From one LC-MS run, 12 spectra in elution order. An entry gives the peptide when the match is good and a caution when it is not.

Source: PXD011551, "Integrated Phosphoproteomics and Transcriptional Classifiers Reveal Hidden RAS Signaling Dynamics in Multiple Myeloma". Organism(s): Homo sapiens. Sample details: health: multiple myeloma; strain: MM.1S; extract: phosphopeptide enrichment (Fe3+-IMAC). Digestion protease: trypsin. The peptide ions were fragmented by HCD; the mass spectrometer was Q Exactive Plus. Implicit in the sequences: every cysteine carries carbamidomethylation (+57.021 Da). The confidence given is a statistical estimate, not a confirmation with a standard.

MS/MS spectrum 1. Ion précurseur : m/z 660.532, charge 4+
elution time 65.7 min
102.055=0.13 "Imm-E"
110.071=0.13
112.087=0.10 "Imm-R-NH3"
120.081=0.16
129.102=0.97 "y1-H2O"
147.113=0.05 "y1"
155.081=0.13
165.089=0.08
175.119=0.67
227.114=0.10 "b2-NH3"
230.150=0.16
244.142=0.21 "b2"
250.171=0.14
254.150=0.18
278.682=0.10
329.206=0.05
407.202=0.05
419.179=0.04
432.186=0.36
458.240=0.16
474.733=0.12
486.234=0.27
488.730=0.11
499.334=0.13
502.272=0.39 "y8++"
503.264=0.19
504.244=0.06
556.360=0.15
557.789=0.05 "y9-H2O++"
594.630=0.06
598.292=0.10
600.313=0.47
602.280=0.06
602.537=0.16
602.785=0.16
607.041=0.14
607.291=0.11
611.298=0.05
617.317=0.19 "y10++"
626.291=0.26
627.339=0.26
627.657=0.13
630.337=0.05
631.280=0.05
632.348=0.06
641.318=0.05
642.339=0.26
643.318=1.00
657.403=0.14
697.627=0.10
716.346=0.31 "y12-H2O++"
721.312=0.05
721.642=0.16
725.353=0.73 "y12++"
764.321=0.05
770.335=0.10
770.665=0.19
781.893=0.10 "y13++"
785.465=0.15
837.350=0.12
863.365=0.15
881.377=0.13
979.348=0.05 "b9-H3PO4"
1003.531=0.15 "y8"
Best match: SRPTS[Phospho]EGS[Phospho]DIESTEPQKQCSKK
Estimated confidence: 35%
Also possible: SRPT[Phospho]SEGS[Phospho]DIESTEPQKQCSKK, 25%; SRPT[Phospho]S[Phospho]EGSDIESTEPQKQCSKK, 25%
From protein: La-related protein 7 (LARP7, Q4G0J3)
Protein positions: 254-275
Neutral mass: 2638.099 Da

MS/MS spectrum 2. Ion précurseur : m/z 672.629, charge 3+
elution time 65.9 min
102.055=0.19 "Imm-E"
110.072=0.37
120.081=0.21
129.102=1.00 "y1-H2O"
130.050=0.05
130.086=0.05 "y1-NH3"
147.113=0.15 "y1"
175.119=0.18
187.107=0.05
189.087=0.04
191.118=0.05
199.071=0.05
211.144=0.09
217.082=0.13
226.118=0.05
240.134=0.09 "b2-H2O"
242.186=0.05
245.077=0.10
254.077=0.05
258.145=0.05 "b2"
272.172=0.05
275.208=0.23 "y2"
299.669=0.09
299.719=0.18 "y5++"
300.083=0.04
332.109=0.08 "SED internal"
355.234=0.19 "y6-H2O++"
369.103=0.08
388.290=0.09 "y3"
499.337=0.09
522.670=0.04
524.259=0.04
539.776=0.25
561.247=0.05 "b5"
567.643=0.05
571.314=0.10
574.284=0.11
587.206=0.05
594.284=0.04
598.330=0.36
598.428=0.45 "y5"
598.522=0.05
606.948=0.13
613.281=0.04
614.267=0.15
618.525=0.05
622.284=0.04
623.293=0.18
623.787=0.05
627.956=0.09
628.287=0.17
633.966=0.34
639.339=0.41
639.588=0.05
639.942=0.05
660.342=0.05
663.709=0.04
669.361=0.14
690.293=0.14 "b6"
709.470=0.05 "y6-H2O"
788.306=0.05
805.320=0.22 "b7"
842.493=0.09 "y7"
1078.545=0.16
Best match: KESESEDS[Phospho]SDDEPLIKK
Estimated confidence: 50%
Also possible: KESESEDSS[Phospho]DDEPLIKK, 50%
From protein: Protein DEK (DEK, P35659)
Protein positions: 299-315
Neutral mass: 2014.865 Da

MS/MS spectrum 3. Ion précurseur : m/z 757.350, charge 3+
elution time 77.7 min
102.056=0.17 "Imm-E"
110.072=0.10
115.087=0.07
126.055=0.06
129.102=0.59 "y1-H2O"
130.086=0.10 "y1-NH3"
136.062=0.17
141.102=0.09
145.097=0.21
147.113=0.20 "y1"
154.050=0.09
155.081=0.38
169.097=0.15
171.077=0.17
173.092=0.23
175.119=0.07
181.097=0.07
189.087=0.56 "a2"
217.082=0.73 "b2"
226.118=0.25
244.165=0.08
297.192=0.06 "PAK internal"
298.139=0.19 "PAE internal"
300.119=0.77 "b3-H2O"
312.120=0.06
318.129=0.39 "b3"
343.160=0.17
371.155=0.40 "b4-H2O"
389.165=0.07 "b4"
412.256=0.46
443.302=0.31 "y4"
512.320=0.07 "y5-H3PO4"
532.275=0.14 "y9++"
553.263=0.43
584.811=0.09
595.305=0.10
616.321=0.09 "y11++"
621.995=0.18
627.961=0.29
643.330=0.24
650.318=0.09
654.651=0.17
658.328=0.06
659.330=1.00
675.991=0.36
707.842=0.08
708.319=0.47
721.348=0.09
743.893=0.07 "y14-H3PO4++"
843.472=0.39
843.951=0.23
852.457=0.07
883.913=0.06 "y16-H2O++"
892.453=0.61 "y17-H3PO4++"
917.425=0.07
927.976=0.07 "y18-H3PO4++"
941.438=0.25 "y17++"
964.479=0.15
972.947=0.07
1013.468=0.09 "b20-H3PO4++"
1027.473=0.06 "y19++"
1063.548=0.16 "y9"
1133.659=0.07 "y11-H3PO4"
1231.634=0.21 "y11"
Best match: SETAPAETAT[Phospho]PAPVEKS[Phospho]PAKK
Estimated confidence: 75%
Also possible: SETAPAET[Phospho]ATPAPVEKS[Phospho]PAKK, 10%
From protein: Histone H1.5 (H1-5, P16401)
Protein positions: 2-22
Neutral mass: 2269.028 Da

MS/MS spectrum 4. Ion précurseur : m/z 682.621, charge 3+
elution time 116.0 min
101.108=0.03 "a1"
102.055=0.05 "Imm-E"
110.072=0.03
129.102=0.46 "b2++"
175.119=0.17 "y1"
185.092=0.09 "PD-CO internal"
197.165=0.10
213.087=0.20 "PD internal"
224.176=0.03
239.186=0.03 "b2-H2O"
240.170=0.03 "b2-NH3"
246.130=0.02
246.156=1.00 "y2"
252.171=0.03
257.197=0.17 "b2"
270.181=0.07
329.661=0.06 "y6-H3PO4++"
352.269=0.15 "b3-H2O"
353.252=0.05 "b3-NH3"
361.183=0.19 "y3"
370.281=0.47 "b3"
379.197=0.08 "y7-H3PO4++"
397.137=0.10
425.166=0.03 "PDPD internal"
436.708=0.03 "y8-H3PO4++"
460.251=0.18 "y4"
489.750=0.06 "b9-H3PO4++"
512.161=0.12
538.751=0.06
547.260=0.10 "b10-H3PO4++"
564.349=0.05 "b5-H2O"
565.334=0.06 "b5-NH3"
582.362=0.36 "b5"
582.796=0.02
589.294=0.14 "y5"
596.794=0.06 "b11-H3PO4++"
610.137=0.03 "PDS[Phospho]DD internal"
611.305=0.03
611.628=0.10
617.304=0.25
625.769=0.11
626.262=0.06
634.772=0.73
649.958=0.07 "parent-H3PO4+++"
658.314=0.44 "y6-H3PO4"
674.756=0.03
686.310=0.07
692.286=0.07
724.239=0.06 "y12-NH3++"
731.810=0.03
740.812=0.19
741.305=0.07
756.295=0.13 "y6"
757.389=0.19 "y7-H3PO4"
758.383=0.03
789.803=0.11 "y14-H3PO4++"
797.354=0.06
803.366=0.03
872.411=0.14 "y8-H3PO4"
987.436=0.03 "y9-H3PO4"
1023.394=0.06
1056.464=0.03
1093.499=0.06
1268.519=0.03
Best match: KKIPDPDS[Phospho]DDVS[Phospho]EVDAR
Estimated confidence: 99%
Mods: phosphorylation on S8 and phosphorylation on S12
Formula: C78H130N22O38P2
Theoretical neutral mass: 2044.8392 Da
From protein: SWI/SNF-related matrix-associated actin-dependent regulator of chromatin subfamily A member 4 (SMARCA4, P51532)
Protein positions: 688-704
Neutral mass: 2044.841 Da

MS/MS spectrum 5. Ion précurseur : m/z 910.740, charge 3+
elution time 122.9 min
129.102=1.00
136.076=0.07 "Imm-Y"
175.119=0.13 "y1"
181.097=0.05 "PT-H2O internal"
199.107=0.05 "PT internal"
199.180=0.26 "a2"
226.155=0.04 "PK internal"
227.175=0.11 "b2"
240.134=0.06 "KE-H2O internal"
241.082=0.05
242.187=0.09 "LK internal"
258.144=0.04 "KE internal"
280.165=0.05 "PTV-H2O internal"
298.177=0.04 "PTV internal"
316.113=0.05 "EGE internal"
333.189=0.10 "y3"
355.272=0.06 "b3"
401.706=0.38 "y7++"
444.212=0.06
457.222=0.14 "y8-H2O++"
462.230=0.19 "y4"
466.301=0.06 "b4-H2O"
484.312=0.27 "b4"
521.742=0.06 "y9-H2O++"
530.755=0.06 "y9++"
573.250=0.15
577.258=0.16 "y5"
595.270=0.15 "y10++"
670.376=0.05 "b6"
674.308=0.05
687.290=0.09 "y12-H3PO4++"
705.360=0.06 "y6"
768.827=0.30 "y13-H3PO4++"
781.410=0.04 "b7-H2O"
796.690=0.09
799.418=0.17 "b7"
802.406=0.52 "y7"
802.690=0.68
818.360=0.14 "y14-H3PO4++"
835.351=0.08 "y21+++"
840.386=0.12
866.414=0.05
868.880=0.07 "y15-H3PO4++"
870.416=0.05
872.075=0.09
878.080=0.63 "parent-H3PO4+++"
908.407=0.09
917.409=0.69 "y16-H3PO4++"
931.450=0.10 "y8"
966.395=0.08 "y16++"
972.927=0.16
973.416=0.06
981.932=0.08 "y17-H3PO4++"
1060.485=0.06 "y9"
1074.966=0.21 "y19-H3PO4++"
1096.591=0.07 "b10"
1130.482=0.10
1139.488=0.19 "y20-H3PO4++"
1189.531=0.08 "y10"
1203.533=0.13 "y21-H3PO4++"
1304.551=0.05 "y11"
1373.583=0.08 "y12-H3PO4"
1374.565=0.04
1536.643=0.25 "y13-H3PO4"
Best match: LLKEGEEPTVYS[Phospho]DEEEPKDESAR
Estimated confidence: 99%
Mods: phosphorylation on S12
Formula: C112H177N28O49P
Theoretical neutral mass: 2729.1957 Da
From protein: Membrane-associated progesterone receptor component 1 (PGRMC1, O00264)
Protein positions: 170-192
Neutral mass: 2729.198 Da

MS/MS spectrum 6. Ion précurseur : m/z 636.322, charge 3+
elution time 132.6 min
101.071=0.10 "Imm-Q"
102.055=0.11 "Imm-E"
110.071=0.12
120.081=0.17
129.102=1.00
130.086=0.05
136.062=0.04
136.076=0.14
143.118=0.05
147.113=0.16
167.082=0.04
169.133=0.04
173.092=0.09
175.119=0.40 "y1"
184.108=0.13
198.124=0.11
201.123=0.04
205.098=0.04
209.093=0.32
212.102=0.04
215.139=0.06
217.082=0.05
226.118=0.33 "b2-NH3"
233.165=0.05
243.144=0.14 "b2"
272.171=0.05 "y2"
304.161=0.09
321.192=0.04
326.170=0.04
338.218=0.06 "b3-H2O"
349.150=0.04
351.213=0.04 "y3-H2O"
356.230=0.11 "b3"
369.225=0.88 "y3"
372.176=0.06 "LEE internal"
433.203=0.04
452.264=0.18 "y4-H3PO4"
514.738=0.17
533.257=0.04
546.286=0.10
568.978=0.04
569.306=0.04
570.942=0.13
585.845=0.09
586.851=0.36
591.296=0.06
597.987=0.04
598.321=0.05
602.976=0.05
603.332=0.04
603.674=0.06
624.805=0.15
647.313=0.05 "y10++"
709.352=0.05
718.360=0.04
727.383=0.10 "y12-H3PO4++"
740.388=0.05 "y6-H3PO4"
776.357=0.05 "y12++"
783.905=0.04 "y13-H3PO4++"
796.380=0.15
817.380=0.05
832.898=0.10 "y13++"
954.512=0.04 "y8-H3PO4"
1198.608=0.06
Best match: NKLEELQTLCKT[Phospho]PPR
Estimated confidence: 99%
Mods: phosphorylation on T12
Formula: C78H136N23O28PS
Theoretical neutral mass: 1905.9383 Da
From protein: Centrosomal protein of 152 kDa (CEP152, O94986)
Protein positions: 1230-1244
Neutral mass: 1905.944 Da

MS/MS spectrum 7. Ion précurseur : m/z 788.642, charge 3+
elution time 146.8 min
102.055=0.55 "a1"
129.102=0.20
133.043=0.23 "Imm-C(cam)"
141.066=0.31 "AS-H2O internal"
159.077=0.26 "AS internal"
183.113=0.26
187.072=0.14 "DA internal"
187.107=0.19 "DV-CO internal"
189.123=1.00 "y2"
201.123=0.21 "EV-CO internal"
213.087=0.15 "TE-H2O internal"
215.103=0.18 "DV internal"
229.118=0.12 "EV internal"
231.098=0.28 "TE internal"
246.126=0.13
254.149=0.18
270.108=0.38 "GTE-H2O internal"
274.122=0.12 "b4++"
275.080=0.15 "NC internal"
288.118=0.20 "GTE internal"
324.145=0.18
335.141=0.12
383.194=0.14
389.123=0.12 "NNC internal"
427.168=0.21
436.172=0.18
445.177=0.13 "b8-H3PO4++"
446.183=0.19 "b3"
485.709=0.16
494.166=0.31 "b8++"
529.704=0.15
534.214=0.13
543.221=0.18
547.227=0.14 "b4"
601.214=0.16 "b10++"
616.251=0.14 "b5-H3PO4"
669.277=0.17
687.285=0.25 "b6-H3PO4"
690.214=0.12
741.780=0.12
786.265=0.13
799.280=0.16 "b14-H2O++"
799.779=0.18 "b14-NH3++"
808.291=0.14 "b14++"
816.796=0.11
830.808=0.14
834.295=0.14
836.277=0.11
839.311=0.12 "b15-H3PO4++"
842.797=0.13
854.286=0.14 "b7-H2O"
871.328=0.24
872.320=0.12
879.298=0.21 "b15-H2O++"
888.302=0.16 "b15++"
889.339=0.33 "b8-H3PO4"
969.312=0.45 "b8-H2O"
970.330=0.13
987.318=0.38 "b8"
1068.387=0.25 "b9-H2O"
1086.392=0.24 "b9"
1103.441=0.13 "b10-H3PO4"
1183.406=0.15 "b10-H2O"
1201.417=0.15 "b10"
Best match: ECRTS[Phospho]ASDVDADNNCLGTEVA
Estimated confidence: 80%
Also possible: ECRT[Phospho]SASDVDADNNCLGTEVA, 15%; ECRTSAS[Phospho]DVDADNNCLGTEVA, 5%
From protein: Semaphorin-4A (SEMA4A, Q9H3S1)
Protein positions: 741-761
Neutral mass: 2362.904 Da

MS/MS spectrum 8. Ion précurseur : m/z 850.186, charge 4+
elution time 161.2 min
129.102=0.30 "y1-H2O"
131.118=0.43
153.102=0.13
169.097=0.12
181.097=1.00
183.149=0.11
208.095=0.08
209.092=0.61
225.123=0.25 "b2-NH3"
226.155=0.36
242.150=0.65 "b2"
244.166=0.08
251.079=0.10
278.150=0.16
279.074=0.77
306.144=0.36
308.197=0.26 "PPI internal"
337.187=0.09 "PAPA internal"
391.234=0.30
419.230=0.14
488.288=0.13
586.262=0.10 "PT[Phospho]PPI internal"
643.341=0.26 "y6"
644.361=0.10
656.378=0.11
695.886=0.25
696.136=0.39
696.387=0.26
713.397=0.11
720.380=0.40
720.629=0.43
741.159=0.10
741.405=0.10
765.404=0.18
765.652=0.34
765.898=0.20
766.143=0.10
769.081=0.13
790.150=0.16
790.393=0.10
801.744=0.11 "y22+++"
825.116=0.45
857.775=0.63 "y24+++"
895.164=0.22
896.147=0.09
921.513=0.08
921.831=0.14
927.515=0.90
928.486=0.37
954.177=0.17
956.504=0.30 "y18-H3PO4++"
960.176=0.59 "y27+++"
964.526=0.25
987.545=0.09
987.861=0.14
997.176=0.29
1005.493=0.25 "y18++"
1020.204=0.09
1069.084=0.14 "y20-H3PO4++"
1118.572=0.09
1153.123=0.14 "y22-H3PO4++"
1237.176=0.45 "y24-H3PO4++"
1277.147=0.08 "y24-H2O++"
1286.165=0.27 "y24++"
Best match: LQPT[Phospho]PPIPAPAPKPAAPPRPLDRES[Phospho]PGVENK
Estimated confidence: 60%
Neutral mass: 3396.715 Da

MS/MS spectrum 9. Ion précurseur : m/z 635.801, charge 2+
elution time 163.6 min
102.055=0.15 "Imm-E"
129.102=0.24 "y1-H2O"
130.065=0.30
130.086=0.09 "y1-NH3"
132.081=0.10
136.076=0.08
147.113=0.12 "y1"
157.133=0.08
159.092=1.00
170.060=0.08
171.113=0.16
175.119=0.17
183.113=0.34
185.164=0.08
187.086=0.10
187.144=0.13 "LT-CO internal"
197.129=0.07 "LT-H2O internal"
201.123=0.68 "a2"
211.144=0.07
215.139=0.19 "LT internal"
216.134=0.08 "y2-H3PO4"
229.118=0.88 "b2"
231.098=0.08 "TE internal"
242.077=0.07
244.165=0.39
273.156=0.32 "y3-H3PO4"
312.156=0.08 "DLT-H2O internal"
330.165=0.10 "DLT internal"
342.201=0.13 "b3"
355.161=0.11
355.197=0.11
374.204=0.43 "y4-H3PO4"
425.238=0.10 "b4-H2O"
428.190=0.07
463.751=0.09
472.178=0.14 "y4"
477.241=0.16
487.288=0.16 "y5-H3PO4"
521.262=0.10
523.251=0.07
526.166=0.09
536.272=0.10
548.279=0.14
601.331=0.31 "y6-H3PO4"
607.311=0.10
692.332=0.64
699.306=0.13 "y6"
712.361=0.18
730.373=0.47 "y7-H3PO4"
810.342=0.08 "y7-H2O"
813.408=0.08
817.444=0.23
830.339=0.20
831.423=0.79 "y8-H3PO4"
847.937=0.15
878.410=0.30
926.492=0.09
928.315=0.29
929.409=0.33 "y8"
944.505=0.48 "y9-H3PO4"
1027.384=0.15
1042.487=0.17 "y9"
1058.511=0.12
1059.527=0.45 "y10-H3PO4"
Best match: LDLTENLTGS[Phospho]K
Estimated confidence: 95%
Mods: phosphorylation on S10
Formula: C50H88N13O23P
Theoretical neutral mass: 1269.5854 Da
From protein: Proliferation marker protein Ki-67 (MKI67, P46013)
Neutral mass: 1269.587 Da

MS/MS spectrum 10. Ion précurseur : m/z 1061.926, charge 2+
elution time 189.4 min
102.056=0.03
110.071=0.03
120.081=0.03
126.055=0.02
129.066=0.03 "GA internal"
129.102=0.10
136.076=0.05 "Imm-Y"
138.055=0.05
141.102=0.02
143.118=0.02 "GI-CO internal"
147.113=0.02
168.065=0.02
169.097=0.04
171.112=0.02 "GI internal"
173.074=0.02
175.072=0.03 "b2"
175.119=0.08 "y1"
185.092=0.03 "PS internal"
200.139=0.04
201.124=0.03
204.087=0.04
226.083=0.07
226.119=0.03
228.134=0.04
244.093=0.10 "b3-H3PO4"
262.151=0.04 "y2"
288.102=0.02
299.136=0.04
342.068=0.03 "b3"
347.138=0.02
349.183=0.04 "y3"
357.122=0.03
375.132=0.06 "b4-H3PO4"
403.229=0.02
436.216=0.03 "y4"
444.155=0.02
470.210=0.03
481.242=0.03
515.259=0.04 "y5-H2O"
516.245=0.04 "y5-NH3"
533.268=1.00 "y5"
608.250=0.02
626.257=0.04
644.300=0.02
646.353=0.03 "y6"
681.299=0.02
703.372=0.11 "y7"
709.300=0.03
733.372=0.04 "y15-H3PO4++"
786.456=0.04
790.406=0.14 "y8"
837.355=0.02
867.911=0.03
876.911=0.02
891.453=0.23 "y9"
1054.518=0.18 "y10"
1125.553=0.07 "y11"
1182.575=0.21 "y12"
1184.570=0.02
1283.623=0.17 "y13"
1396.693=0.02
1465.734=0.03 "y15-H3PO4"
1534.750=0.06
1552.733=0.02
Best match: SSS[Phospho]MSS[Phospho]LTGAYTSGIPSSSR
Estimated confidence: 65%
Also possible: SSS[Phospho]MS[Phospho]SLTGAYTSGIPSSSR, 15%; SS[Phospho]SMSS[Phospho]LTGAYTSGIPSSSR, 5%
From protein: Nuclear envelope pore membrane protein POM 121C (POM121C, A8CG34)
Protein positions: 368-387
Neutral mass: 2121.837 Da

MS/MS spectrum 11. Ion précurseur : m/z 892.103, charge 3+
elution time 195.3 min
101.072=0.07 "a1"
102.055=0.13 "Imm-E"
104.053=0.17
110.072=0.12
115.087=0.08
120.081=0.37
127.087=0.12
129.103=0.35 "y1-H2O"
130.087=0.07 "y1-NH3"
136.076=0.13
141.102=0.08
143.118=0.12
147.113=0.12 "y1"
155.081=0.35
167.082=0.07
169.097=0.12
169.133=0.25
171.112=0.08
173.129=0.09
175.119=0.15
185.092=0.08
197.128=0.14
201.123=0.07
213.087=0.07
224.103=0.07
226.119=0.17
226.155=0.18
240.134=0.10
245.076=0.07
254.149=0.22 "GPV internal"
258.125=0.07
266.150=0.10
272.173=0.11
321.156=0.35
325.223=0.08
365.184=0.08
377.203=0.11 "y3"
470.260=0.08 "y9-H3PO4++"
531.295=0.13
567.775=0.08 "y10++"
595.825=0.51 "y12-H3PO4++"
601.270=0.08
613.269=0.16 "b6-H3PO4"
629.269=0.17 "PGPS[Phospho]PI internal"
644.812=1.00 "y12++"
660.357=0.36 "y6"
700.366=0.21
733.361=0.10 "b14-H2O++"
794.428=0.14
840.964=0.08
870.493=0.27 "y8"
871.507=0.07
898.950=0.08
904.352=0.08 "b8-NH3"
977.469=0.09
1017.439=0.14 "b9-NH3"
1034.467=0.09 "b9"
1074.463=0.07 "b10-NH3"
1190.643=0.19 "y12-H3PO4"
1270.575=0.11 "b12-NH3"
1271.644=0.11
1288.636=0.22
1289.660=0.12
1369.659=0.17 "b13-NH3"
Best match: QDSRGS[Phospho]PLLGPVVPGPS[Phospho]PIPSVTEK
Estimated confidence: 75%
Also possible: QDS[Phospho]RGSPLLGPVVPGPS[Phospho]PIPSVTEK, 15%
From protein: Centromere protein F (CENPF, P49454)
Protein positions: 2895-2919
Neutral mass: 2673.287 Da

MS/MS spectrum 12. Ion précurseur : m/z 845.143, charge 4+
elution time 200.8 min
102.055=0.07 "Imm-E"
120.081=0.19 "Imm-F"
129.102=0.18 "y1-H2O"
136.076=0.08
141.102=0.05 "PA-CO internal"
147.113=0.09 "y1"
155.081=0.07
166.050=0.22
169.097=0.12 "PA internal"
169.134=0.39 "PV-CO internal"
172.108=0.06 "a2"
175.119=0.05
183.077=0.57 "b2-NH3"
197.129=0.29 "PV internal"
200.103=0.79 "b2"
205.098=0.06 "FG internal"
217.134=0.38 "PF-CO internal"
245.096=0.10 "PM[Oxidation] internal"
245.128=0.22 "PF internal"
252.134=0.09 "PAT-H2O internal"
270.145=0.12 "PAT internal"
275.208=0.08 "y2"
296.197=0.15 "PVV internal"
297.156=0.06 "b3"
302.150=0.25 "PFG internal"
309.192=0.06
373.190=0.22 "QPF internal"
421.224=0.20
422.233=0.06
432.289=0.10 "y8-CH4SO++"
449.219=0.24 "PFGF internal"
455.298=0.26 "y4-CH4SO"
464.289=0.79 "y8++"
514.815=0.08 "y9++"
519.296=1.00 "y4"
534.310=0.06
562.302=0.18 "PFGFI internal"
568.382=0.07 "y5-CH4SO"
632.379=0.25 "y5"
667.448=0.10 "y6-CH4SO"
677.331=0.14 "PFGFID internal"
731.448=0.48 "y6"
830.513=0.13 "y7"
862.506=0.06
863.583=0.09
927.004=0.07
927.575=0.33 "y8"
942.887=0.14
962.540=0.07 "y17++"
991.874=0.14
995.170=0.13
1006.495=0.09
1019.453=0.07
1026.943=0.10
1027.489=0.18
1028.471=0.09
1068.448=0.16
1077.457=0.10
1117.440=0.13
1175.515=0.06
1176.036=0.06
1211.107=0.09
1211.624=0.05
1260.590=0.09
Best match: AQPFGFIDS[Phospho]DT[Phospho]DAEEERIPATPVVIPM[Oxidation]KK
Estimated confidence: 90%
Mods: phosphorylation on S9, phosphorylation on T11 and oxidation on M27
Formula: C143H227N35O53P2S
Theoretical neutral mass: 3376.5339 Da
From protein: Mediator of DNA damage checkpoint protein 1 (MDC1, Q14676)
Protein positions: 321-349
Neutral mass: 3376.543 Da